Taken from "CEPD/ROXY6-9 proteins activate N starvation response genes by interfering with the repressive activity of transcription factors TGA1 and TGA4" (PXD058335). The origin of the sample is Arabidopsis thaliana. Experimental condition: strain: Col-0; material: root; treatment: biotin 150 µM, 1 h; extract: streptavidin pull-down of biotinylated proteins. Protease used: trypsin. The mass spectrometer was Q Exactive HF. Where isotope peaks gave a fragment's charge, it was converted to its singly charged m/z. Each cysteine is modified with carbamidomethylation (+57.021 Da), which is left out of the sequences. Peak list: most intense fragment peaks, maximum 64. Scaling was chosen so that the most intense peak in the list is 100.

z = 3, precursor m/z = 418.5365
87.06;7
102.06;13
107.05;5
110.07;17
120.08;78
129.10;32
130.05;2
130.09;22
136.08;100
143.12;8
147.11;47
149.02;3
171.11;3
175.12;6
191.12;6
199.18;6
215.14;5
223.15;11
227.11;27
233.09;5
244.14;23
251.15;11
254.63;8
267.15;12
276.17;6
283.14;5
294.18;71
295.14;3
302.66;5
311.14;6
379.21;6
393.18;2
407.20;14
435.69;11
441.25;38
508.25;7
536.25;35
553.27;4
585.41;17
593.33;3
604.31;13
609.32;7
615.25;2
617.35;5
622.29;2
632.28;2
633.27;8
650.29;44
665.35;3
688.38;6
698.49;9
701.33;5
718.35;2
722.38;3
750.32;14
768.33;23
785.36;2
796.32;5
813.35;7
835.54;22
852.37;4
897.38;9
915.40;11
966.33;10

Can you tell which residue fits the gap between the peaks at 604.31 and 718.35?
The spacing comes out at 114.04. That corresponds to asparagine (N), residue mass 114.04.

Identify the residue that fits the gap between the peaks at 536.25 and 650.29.
Spacing 114.04 -> asparagine (N), residue mass 114.04.

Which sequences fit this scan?
1. SRYENYFFK (prob. 99%)

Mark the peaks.
imm N	87.06
imm E	102.06
imm F	120.08
y1-H2O	129.10
y1-NH3	130.09
imm Y	136.08
y1	147.11
b2-NH3	227.11
b2	244.14
int(FF-CO)	267.15
y2-H2O	276.17
int(YF-CO)	283.14
y2	294.18
int(FF)	295.14
y4++	302.66
int(YF)	311.14
a3	379.21
b3	407.20
y3	441.25
a4	508.25
b4	536.25
y4	604.31
a5	622.29
b5-NH3	633.27
b5	650.29
y5-NH3	701.33
y5	718.35
b6-NH3	796.32
b6	813.35

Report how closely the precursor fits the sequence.
The error is 0.0 ppm relative to the theoretical m/z of 418.5365.

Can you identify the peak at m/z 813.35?
At m/z 813.35 the ion is b6, which denotes the first 6 residues (SRYENY), charge 1+.

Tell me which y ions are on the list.
y1, y2, y3, y4 and y5.

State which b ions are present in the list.
b2, b3, b4, b5 and b6.